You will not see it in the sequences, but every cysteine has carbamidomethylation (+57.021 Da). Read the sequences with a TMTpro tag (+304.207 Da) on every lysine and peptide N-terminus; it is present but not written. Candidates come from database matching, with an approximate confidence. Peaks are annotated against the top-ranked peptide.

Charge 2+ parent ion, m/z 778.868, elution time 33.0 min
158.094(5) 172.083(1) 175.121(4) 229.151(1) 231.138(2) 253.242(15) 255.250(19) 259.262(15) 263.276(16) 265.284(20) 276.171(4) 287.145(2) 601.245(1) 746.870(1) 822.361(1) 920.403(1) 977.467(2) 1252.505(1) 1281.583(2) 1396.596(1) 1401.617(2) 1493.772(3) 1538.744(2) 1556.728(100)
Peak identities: [(175.121, "y1"), (276.171, "y2"), (977.467, "y9"), (822.361, "b4"), (1281.583, "b9"), (158.094, "y1-17")]
Matches: {"CDNQVSTGDTR": 0.85, "something else": 0.15}
Modified residues: only the fixed ones | Chemical formula: C54[13C]7H102N18[15N]2O25S | Theoretical neutral mass: 1555.7221 Da | Intensity explained: 8% | Bonds covered: 4 of 10 | Stretches of unproven order: C1-D2, N3-Q4, V5-D9

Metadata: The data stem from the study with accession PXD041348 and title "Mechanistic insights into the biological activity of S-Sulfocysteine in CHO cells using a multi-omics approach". The sample originates from Cricetulus griseus. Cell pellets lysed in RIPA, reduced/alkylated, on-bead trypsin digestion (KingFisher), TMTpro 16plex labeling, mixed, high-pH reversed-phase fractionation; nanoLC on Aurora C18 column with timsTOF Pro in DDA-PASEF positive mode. Enzyme used for proteolysis: trypsin. The instrument was timsTOF Pro.